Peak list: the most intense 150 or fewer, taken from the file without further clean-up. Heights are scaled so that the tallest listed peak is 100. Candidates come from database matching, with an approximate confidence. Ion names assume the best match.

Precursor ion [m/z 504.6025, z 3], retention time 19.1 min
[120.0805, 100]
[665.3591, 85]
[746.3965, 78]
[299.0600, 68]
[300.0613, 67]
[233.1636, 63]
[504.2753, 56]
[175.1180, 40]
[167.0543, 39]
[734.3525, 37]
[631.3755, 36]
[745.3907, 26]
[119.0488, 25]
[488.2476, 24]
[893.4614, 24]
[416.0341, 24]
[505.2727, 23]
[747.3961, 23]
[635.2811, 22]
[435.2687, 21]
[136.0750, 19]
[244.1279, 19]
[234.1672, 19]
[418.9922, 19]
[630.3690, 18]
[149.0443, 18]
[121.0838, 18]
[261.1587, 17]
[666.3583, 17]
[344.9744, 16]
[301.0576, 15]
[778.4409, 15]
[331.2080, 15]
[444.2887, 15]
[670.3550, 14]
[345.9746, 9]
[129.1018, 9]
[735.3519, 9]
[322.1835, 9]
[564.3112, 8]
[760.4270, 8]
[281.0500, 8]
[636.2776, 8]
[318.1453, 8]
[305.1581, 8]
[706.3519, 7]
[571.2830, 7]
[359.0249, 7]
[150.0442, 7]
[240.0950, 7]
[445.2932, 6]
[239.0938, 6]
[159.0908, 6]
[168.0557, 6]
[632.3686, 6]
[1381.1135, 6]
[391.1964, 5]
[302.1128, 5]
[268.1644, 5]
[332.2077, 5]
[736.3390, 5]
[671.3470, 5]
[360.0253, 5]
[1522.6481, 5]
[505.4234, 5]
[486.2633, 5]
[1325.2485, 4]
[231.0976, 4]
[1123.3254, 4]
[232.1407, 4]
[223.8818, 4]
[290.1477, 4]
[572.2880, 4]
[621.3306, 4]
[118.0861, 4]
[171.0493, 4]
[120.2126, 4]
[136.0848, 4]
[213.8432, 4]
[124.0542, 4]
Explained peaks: [(175.1180, "y1 +R"), (322.1835, "y2 +F"), (435.2687, "y3 +L"), (564.3112, "y4 +E"), (665.3591, "y5 +T"), (778.4409, "y6 +L"), (488.2476, "b4"), (635.2811, "b5 +M[+15.9949]"), (318.1453, "b5²⁺"), (734.3525, "b6 +V"), (305.1581, "y2-NH3"), (760.4270, "y6-H2O"), (571.2830, "b5-CH4SO"), (670.3550, "b6-CH4SO"), (706.3519, "a6"), (120.0805, "F immonium"), (121.0838, "F immonium+i"), (572.2880, "b5-CH4SO+i"), (666.3583, "y5+i"), (735.3519, "b6+i")]
Sequence: KPDFM[+15.9949]VLTELFR
Confidence in the match: 0.99
Modified residues: oxidation on M5
Elemental formula: C70H110N16O19S
Theoretical neutral mass: 1510.7854 Da
Precursor error: +0.2 ppm
Share of listed intensity explained: 33%
Bonds covered: 8 of 11
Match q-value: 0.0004
Protein match: Eukaryotic translation initiation factor 3 subunit A (eif3A, Q86B20)
Residues: 193-204
Protein's organism: Dictyostelium discoideum
Residues whose order the peaks leave open: K1-F4
Further peaks fit a co-eluting peptide: LFDWIVGR, 2+, precursor 503.28. Ions: y2 232.1407, b2 261.1587, y3 331.2080, y4 444.2887, y5 630.3690, y6 745.3907

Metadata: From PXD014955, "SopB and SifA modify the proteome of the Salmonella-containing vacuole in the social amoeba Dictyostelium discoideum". Species in the dataset: Dictyostelium discoideum and Salmonella enterica subsp. enterica serovar Typhimurium str. 14028S. Sample conditions: fraction: gel slice 3. Proteolysis: trypsin. Fragmentation: HCD; instrument: Q Exactive.